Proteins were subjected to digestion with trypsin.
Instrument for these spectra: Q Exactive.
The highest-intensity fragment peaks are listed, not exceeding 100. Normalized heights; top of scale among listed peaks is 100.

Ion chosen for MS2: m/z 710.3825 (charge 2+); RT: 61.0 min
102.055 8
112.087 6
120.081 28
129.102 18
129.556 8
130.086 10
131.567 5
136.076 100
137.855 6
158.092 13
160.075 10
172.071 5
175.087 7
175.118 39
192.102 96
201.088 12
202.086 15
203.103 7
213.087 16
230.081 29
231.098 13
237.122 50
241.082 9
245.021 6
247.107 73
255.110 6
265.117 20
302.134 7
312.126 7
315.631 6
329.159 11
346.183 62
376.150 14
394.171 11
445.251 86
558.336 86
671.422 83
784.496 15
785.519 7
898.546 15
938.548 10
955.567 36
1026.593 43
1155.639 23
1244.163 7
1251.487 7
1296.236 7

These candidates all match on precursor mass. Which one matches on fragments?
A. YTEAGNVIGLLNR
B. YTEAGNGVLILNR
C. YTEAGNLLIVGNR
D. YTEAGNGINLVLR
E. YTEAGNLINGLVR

C, namely YTEAGNLLIVGNR. Match counts for b and y ions: 7 for A, 7 for B, 11 for C, 7 for D and 9 for E.

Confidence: confident
Fragment matches:
102.06: Imm-E
112.09: Imm-R-NH3
136.08: Imm-Y
158.09: y1-NH3
172.07: int. GN
175.12: y1
201.09: int. EA
203.10: int. TE-CO
213.09: int. TE-H2O
231.10: int. TE
237.12: a2
247.11: b2-H2O
265.12: b2
302.13: int. TEA
329.16: y3-NH3
346.18: y3
376.15: b3-H2O
445.25: y4
558.34: y5
671.42: y6
784.50: y7
898.55: y8
938.55: y9-NH3
955.57: y9
1026.59: y10
1155.64: y11